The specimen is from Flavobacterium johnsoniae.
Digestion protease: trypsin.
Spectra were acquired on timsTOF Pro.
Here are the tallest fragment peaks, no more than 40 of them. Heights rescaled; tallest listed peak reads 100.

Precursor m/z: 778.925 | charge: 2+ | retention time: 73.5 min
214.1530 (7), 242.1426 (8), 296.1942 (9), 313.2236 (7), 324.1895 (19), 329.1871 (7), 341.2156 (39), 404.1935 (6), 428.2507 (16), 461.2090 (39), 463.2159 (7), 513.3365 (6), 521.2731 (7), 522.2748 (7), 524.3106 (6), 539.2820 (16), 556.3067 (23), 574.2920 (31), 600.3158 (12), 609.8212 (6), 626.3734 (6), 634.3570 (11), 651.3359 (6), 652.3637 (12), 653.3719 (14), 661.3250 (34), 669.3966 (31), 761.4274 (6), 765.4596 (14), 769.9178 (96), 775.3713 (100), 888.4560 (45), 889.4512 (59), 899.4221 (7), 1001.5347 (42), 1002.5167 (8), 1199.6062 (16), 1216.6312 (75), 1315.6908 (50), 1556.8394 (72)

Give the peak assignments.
[(404.1935, "y3+ +NDR"), (461.2090, "y4+ +G"), (574.2920, "y5+ +L"), (661.3250, "y6+ +S"), (775.3713, "y7+ +N"), (888.4560, "y8+ +I"), (1001.5347, "y9+ +I"), (1216.6312, "y11+ +SQ"), (1315.6908, "y12+ +V"), (341.2156, "b3+ +QLV"), (428.2507, "b4+ +S"), (556.3067, "b5+ +Q"), (669.3966, "b6+ +I"), (1199.6062, "y11-NH3+"), (324.1895, "b3-NH3+"), (539.2820, "b5-NH3+"), (652.3637, "b6-NH3+"), (765.4596, "b7-NH3+"), (214.1530, "a2+"), (313.2236, "a3+"), (769.9178, "precursor-H2O++"), (1556.8394, "precursor+")]

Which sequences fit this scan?
1. QLVSQIINSLGNDR (99%)

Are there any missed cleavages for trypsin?
No site was missed.

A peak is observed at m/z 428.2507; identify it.
mz=428.2507; ion=b4+; description=the first 4 residues (QLVS), charge 1+

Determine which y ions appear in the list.
y3, y4, y5, y6, y7, y8, y9, y11 and y12.